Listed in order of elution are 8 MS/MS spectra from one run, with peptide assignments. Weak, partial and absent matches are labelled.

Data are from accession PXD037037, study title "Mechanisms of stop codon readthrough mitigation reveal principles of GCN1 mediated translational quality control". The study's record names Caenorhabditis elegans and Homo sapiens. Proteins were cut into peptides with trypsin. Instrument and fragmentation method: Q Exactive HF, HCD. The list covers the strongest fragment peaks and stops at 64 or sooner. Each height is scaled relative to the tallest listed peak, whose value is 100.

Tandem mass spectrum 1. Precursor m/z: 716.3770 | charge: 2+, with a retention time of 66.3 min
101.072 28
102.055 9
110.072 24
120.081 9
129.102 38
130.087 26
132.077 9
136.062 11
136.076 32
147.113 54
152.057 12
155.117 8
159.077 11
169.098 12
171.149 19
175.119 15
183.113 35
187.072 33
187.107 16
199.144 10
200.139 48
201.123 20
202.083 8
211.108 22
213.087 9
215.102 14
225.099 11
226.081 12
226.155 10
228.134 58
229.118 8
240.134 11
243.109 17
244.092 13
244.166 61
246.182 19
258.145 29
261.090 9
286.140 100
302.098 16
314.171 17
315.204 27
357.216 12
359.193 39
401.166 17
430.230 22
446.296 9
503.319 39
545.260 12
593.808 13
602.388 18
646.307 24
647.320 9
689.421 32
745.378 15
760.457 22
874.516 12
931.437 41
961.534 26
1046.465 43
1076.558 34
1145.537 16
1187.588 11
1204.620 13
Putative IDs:
  LNQDSNASVGSLVK (confidence 0.99)
Modifications: none
Share of listed intensity explained: 39%
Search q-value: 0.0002
Precursor neutral mass: 1430.739 Da
Order taken from the database: L1-N2, S5-N6, S11-L12
Assigned peaks:
101.072,immonium Q
129.102,y1-H2O
130.087,y1-NH3
147.113,y1
200.139,a2
211.108,b2-NH3
228.134,b2
240.134,int(ASV-H2O)
246.182,y2
258.145,int(ASV)
357.216,int(VGSL)
446.296,y4
503.319,y5
593.808,y12-H2O++
602.388,y6
689.421,y7
760.457,y8
961.534,y10
1076.558,y11
1187.588,y12-NH3
1204.620,y12

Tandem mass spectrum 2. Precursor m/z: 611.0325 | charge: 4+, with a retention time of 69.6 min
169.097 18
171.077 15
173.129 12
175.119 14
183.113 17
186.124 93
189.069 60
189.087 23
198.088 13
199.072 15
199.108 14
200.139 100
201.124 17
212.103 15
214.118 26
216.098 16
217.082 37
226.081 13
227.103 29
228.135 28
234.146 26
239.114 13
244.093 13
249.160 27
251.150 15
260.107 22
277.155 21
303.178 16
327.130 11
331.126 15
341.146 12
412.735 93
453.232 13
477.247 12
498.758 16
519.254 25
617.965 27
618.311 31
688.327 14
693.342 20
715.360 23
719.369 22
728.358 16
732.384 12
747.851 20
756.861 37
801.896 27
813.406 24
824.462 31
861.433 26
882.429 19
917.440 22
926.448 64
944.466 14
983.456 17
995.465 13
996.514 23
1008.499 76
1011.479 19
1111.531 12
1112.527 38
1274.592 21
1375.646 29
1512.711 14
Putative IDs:
  MGASENPELHTYDGDYRGTISK (confidence 0.99)
Modifications: none
Share of listed intensity explained: 39%
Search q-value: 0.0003
From protein: Probable NADH dehydrogenase [ubiquinone] 1 beta subcomplex subunit 2, mitochondrial (ndub-2, Q20412)
Protein positions: 51-72
Precursor neutral mass: 2440.101 Da
Order taken from the database: M1-G2, S4-E5, P7-E8, G14-D15, Y16-I20, S21-K22
Assigned peaks:
189.069,b2
198.088,int(GAS-H2O)
216.098,int(GAS)
234.146,y2
260.107,b3
331.126,int(SEN)
341.146,int(ENP)
412.735,y7++
477.247,int(PELH)
498.758,y9++
617.965,y16+++
688.327,y12++
747.851,y13-H2O++
756.861,y13++
813.406,y14++
824.462,y7
917.440,y16-H2O++
926.448,y16++
983.456,y17++
996.514,y9
1111.531,y10
1274.592,y11
1375.646,y12
1512.711,y13
Apparently also in the isolation window: NIFASGKTEYTVSEQR, charge 3, m/z 610.64; its peaks: y1 175.119, b2 228.135, y2 303.178, y4 519.254, y6 719.369, y7 882.429, y8 1011.479, y9 1112.527

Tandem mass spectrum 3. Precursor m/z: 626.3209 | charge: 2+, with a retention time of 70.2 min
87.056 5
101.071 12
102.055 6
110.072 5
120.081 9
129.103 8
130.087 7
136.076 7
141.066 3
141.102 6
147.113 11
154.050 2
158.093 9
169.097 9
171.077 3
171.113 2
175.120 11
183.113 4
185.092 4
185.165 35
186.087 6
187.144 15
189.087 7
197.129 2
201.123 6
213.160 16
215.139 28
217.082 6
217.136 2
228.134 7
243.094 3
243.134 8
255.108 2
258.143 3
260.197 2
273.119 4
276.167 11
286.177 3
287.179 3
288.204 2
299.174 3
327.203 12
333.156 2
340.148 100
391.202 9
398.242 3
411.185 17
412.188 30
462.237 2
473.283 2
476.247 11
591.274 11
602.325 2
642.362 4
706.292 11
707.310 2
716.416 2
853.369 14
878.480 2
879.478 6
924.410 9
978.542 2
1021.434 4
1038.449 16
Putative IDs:
  IETTTPFAPM[Oxidation]K (confidence 0.90)
Modifications: oxidation on M10
Share of listed intensity explained: 19%
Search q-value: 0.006
From protein: CYtochrome P450 family (cyp-34a8, O44658)
Protein positions: 475-485
Precursor neutral mass: 1250.627 Da
Order taken from the database: I1-E2, T3-F7, P9-M10
Assigned peaks:
102.055,immonium E
120.081,immonium F
129.103,y1-H2O
130.087,y1-NH3
147.113,y1
215.139,a2
243.134,b2
327.203,y3-CH4SO
391.202,y3
398.242,y4-CH4SO
462.237,y4
642.362,y6-CH4SO

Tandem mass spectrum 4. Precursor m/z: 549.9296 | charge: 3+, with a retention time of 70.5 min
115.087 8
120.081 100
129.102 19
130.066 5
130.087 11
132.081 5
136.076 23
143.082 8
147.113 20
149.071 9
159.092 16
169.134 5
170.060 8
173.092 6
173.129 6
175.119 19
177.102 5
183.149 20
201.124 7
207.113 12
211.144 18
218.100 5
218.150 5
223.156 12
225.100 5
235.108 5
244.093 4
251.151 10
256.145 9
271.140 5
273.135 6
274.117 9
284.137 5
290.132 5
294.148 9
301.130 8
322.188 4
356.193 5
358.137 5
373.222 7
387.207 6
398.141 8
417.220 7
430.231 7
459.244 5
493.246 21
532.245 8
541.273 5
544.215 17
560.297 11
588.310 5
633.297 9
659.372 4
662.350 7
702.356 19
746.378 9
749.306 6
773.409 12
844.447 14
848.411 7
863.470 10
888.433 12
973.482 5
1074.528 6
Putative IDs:
  WMQQTEAGGVTHFR (confidence 0.99)
Modifications: none
Share of listed intensity explained: 31%
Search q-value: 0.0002
From protein: Pre-mRNA-splicing factor 8 homolog (prp-8, P34369)
Protein positions: 1334-1347
Precursor neutral mass: 1646.767 Da
Order taken from the database: W1-Q4
Assigned peaks:
120.081,immonium F
159.092,immonium W
175.119,y1
290.132,a2
322.188,y2
387.207,y7++
459.244,y3
560.297,y4
659.372,y5
773.409,y7
844.447,y8
973.482,y9
1074.528,y10

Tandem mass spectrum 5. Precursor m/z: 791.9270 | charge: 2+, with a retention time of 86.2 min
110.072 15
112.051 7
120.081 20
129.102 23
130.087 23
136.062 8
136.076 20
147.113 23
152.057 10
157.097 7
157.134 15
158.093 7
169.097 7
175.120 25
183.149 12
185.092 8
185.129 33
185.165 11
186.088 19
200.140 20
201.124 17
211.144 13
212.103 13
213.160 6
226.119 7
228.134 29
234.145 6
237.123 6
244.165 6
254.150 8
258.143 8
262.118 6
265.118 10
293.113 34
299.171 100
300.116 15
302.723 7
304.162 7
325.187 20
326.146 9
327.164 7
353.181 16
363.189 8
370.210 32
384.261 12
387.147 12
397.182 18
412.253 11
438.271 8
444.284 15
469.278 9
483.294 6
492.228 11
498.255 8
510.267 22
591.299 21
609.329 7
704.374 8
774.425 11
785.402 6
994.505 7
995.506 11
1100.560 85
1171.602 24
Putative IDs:
  IANLAPNNAIVESEK (confidence 0.99)
Modifications: none
Share of listed intensity explained: 48%
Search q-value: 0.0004
From protein: WSN domain-containing protein (CELE_K09F6.3, O16728)
Protein positions: 997-1011
Precursor neutral mass: 1581.839 Da
Order taken from the database: I1-A2, P6-A9, S13-E14
Assigned peaks:
129.102,y1-H2O
130.087,y1-NH3
147.113,y1
157.134,a2
185.129,b2
258.143,y2-H2O
299.171,b3
326.146,int(PNN)
363.189,y3
370.210,int(ANLA)
384.261,a4
397.182,int(APNN)
412.253,b4
483.294,b5
492.228,y4
510.267,int(PNNAI)
591.299,y5
704.374,y6
1100.560,y10
1171.602,y11

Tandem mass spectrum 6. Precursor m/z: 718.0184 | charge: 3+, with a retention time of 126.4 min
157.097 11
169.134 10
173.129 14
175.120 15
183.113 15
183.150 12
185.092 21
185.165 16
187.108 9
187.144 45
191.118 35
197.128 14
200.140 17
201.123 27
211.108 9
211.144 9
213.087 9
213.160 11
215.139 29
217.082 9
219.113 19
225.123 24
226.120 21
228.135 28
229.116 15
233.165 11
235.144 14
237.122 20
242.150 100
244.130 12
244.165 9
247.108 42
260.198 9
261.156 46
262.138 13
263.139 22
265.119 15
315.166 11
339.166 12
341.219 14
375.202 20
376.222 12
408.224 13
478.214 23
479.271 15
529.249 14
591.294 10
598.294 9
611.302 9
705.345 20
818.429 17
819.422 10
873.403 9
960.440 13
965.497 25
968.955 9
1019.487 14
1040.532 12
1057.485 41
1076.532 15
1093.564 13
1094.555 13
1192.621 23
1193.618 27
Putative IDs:
  FATTDYLYHTLLDQHEGK (confidence 0.60)
Precursor neutral mass: 2151.033 Da
Assigned peaks:
187.108,y2-NH3
191.118,a2
219.113,b2
315.166,y3-H2O
598.294,y5
1040.532,y9

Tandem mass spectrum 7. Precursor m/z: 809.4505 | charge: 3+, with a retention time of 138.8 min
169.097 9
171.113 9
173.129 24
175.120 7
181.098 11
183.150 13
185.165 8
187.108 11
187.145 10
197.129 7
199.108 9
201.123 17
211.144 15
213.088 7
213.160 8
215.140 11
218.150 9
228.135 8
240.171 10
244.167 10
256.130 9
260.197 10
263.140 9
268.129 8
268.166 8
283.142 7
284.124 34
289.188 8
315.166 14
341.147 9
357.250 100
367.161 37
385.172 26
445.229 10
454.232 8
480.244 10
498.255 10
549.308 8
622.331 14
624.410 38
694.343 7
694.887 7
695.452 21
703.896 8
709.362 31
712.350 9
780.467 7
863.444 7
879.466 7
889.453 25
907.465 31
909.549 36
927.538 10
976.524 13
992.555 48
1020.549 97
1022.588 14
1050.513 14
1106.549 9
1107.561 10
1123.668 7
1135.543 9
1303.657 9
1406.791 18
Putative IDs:
  RPAPAESPTLPGETLVDAPGIPLK (confidence 0.90)
Modifications: none
Share of listed intensity explained: 70%
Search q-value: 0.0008
From protein: Thioredoxin reductase 1 (trxr-1, Q17745)
Protein positions: 46-69
Precursor neutral mass: 2425.330 Da
Order taken from the database: R1-E6, P8-T9, P11-E13, T14-L15, V16-D17, P19-I21, L23-K24
Assigned peaks:
169.097,int(PA)
171.113,int(GI)
181.098,int(PT-H2O)
183.150,int(LP-CO)
185.165,int(LV-CO)
187.145,int(TL-CO)
197.129,int(TL-H2O)
199.108,int(PT)
211.144,int(LP)
213.160,int(LV)
215.140,int(TL)
260.197,y2
268.166,int(LPG)
284.124,int(PGE)
341.147,int(DAPG)
357.250,y3
385.172,int(PAES)
445.229,b9-H2O++
454.232,b9++
498.255,int(PGETL)
622.331,b6
624.410,y6
694.343,b14-NH3++
694.887,y14-H2O++
695.452,y7
703.896,y14++
709.362,b7
879.466,a9
889.453,b9-H2O
907.465,b9
909.549,y9
992.555,a10
1020.549,b10
1123.668,y11
1303.657,b13
1406.791,y14

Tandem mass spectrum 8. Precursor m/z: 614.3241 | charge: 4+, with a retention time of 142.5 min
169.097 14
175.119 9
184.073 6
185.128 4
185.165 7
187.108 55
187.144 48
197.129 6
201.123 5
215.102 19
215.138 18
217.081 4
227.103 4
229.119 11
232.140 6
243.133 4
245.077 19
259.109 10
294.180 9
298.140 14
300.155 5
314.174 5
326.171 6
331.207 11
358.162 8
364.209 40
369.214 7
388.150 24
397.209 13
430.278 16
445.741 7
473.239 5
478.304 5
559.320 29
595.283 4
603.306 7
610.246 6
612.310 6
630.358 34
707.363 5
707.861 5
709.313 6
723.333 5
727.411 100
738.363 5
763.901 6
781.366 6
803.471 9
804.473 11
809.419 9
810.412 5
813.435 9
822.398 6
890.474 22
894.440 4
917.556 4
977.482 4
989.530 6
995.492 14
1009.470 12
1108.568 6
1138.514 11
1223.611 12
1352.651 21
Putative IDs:
  TLTAVHDAWLDELVYPAEVVGR (confidence 0.99)
Modifications: none
Share of listed intensity explained: 66%
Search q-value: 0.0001
From protein: Small ribosomal subunit protein eS7 (rps-7, Q23312)
Protein positions: 121-142
Precursor neutral mass: 2453.267 Da
Order taken from the database: T1-L2, T3-A8
Assigned peaks:
169.097,int(PA)
175.119,y1
187.144,a2
197.129,b2-H2O
201.123,int(LD-CO)
215.138,b2
217.081,int(DE-CO)
229.119,int(LD)
232.140,y2
243.133,int(EL)
245.077,int(DE)
298.140,int(PAE)
300.155,int(AEV)
331.207,y3
358.162,int(LDE)
364.209,y7++
369.214,b4-H2O
397.209,int(PAEV)
430.278,y4
445.741,y8++
559.320,y5
603.306,b11-H2O++
612.310,b11++
630.358,y6
727.411,y7
809.419,b8
890.474,y8
977.482,b9-H2O
989.530,y9
995.492,b9
1108.568,b10
1223.611,b11
1352.651,b12